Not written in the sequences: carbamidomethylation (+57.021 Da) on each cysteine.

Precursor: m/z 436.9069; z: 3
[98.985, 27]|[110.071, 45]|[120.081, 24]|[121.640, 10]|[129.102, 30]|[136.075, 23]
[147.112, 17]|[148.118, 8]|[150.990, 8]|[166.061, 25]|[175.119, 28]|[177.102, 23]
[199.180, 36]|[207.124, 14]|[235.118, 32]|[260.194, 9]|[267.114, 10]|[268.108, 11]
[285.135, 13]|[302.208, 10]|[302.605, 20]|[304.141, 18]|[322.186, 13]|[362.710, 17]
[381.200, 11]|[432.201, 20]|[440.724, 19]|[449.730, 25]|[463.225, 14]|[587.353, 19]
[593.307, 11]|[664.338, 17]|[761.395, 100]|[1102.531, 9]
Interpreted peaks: 110.071 = imm. H | 136.075 = imm. Y | 175.119 = y1 | 199.180 = a2 | 207.124 = int. PH-CO | 235.118 = int. PH | 381.200 = y7^2+ | 440.724 = y8-H2O^2+ | 449.730 = y8^2+ | 593.307 = y5 | 664.338 = y6 | 761.395 = y7
Possible peptides:
#1 LLSPHPAGTYPR, 0.90
PTMs: none
Elemental formula: C60H93N17O16
Monoisotopic mass: 1307.6986 Da
Precursor mass error: +0.2 ppm
Share of listed intensity explained: 50%
Bonds covered: 5 of 11
Organism: Aspergillus brasiliensis
Order taken from the database: L1-P4, G8-P11

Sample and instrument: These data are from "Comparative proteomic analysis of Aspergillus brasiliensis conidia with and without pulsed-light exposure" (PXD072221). Sample from Aspergillus brasiliensis CBS 101740. Sample details: strain: CBS 101740; material: conidia; treatment: untreated control; dose: 0 J/cm2. Digest: trypsin. Instrument used: Q Exactive HF.